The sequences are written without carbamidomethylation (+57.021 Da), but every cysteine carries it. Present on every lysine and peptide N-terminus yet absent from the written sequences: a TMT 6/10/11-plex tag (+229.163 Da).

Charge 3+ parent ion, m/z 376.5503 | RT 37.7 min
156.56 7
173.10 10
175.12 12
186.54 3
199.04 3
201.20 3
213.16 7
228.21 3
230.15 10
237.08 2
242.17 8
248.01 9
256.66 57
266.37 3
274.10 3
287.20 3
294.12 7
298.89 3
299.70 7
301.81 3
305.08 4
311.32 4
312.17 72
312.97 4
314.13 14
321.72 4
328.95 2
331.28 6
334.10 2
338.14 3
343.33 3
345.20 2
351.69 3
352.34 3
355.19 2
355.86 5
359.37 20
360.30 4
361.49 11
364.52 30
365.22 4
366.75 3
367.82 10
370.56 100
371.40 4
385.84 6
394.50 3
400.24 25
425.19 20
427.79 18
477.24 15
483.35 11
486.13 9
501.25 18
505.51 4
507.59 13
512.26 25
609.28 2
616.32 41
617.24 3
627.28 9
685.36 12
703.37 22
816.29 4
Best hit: GLTDSIHR
Confidence: high
Precursor error: -0.6 ppm; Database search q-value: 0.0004; From protein: Leukocyte surface antigen CD53 (CD53, P19397); Residues: 117-124; Organism: Homo sapiens; Observed mass: 1126.629 Da; Stretches of unproven order: none
Peak labels:
y1+ +R: 175.12
y2+ +H: 312.17
y3+ +I: 425.19
y4+ +S: 512.26
y4++: 256.66
y5+ +D: 627.28
y5++: 314.13
y6++ +T: 364.52
b1+ +G: 287.20
b2+ +L: 400.24
b3+ +T: 501.25
b4+ +D: 616.32
b5+ +S: 703.37
b7++ +IH: 477.24
y2-H2O+: 294.12
y5-H2O+: 609.28
b3-H2O+: 483.35
b5-H2O+: 685.36
prec-H2O+++: 370.56
b4+ isotope: 617.24

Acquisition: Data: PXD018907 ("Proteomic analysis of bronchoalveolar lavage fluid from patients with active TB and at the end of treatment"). Material from Homo sapiens was analysed. Recorded for this sample: material: bronchoalveolar lavage fluid supernatant; mixed groups: active TB pretreatment and end of treatment in one TMT set; extract: albumin and IgG depleted, C18 StageTip fractionated peptides; fraction: fraction 2. Peptides were generated by digestion with trypsin. Fragment spectra were generated by CID and measured on Orbitrap Fusion Lumos. Fragments were measured at unit resolution, so match them within 0.5 m/z.